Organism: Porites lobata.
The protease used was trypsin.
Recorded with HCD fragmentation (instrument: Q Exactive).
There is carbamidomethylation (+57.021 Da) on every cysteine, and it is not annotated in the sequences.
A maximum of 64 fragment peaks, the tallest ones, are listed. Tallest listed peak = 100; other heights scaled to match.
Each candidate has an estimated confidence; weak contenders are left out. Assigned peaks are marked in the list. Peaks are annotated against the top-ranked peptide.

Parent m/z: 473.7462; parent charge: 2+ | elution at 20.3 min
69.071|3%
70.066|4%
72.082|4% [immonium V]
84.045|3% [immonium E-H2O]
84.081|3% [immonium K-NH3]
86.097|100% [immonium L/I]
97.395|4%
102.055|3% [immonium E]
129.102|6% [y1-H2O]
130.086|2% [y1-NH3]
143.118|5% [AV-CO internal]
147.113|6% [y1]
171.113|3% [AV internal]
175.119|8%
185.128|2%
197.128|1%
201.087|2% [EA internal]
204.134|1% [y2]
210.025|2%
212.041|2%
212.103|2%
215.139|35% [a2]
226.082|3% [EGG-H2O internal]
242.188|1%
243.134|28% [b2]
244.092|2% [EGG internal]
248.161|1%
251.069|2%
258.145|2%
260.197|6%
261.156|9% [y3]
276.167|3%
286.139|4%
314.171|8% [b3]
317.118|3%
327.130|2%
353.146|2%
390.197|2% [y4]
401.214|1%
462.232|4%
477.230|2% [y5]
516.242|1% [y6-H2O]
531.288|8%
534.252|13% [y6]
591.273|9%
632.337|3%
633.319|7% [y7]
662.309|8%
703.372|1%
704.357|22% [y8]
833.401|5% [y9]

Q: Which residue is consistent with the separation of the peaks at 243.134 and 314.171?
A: The match is alanine (A): gap 71.037, residue mass 71.037.

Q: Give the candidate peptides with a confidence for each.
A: IEAVGSEGGK
Match probability: 99%

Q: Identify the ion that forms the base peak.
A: You are looking at immonium L/I at m/z 86.097, which corresponds to the immonium ion of leucine or isoleucine.

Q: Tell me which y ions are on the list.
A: y1, y2, y3, y4, y5, y6, y7, y8 and y9.